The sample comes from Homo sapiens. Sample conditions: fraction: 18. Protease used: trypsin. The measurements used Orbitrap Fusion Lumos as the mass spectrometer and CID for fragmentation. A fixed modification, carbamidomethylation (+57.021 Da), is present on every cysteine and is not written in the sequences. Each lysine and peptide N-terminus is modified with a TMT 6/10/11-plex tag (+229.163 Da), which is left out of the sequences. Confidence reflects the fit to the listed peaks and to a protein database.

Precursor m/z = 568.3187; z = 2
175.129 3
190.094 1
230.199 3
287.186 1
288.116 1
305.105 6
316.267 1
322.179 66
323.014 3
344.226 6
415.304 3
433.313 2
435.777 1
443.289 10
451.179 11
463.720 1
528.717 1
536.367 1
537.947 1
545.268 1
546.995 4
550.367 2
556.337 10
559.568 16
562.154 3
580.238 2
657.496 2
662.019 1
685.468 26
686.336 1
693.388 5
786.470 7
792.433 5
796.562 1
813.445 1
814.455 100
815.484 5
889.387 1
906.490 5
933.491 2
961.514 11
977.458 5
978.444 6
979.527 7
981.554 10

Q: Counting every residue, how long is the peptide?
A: Residues: 7.

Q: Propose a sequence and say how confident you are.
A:
#1 NVIEEFR, probability 0.95

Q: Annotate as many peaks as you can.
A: 322.179 y2, 344.226 b1, 415.304 a2, 443.289 b2, 693.388 y5, 786.470 a5, 792.433 y6, 814.455 b5, 961.514 b6

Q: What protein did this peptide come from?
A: N-lysine methyltransferase SMYD2 (SMYD2, Q9NRG4), residues 300 to 306.

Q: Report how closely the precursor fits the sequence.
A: Expected m/z 568.3191; deviation -0.7 ppm.